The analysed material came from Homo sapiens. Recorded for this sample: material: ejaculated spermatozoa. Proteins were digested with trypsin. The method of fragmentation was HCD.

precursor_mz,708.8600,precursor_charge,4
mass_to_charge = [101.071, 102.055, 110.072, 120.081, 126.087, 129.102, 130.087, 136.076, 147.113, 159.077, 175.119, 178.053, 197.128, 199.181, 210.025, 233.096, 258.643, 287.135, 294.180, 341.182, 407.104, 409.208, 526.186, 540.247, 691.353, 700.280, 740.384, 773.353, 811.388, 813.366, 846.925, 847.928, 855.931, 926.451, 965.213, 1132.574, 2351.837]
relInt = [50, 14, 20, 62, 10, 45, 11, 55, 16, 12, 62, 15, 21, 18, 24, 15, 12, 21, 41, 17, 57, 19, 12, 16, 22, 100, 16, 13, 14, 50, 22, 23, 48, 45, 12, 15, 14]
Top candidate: TGQPDKIYVELHQNSPVLIC(+57.02)MDFK, confident, 99%
Mods: carbamidomethylation on C20
Formula: C126H198N32O38S2
Calculated monoisotopic mass: 2831.3986 Da
Mass error: +4.3 ppm
Bonds covered: 12 of 23
Precursor neutral mass: 2831.411 Da
Fragment assignments:
ion	m/z
imm Q	101.071
imm E	102.055
imm H	110.072
imm F	120.081
y1-18	129.102
y1-17	130.087
imm Y	136.076
y1	147.113
b2	159.077
internal-PV	197.128
b3	287.135
y2	294.180
internal-PDK	341.182
internal-C(+57.02)MD	407.104
y3	409.208
y4	540.247
b12(2+)	691.353
y5	700.280
b7	740.384
y6	813.366
b15-18(2+)	846.925
b15(2+)	855.931
y7	926.451